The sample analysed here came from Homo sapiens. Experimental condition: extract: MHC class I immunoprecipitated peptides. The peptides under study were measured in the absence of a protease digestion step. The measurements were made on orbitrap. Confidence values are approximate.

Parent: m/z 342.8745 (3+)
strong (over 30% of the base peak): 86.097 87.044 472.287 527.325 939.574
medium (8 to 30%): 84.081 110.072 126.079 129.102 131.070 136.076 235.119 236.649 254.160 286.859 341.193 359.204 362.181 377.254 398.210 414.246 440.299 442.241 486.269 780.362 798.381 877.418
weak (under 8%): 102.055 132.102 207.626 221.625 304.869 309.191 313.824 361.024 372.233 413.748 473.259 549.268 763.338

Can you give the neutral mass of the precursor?
(m/z − 1.00728) × 3 = 1025.602 Da.

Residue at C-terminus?
That is leucine or isoleucine (L/I).

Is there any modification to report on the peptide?
No modifications to list.

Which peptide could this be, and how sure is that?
{"SPRTLPRSI": "99%"}

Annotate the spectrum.
86.097 imm L/I, 132.102 y_1, 221.625 b_4(2+), 236.649 y_4(2+), 254.160 int(PR), 341.193 b_3, 414.246 a_4, 442.241 b_4, 472.287 y_4, 939.574 y_8

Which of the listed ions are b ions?
b3 and b4.

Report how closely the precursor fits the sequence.
The mass error is +3.4 ppm, as the calculated m/z is 342.8733.

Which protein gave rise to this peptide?
Ceroid-lipofuscinosis neuronal protein 6 (CLN6, Q9NWW5), residues 104 to 112.